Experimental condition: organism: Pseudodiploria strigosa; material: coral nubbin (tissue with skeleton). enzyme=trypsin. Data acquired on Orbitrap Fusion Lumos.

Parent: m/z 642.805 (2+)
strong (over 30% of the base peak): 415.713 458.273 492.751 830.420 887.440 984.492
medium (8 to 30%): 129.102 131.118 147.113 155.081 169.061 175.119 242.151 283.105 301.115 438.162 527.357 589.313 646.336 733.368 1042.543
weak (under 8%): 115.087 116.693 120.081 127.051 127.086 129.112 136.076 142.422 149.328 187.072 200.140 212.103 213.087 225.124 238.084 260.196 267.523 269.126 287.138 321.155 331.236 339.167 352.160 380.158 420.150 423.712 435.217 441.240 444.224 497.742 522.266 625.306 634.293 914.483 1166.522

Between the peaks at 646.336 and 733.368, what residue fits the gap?
A gap of 87.032 fits serine (S), residue mass 87.032.

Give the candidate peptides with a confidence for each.
EGNPGPSGMP[+15.9949]GLR
Posterior probability: 0.95
Not ruled out: none close

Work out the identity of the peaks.
492.751 [y10^2]; 830.420 [y8]; 984.492 [y10]; 887.440 [y9]; 415.713 [y8^2]; 458.273 [y4]; 646.336 [y6]; 283.105 [b3-H2O]; 733.368 [y7]; 175.119 [y1]; 438.162 [b5-NH3]; 169.061 [b2-H2O]; 155.081 [int PG]; 301.115 [b3]; 589.313 [y5]; 444.224 [y9^2]; 187.072 [b2]; 435.217 [y9-H2O^2]; 380.158 [b4-H2O]; 269.126 [int GNP]; 634.293 [precursor-NH3^2]; 339.167 [int PGPS]; 127.086 [int PG-CO]; 212.103 [int NP]

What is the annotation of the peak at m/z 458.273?
The signal at m/z 458.273 corresponds to y4, namely the last 4 residues (PGLR), charge 1+.

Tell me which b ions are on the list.
b2 and b3.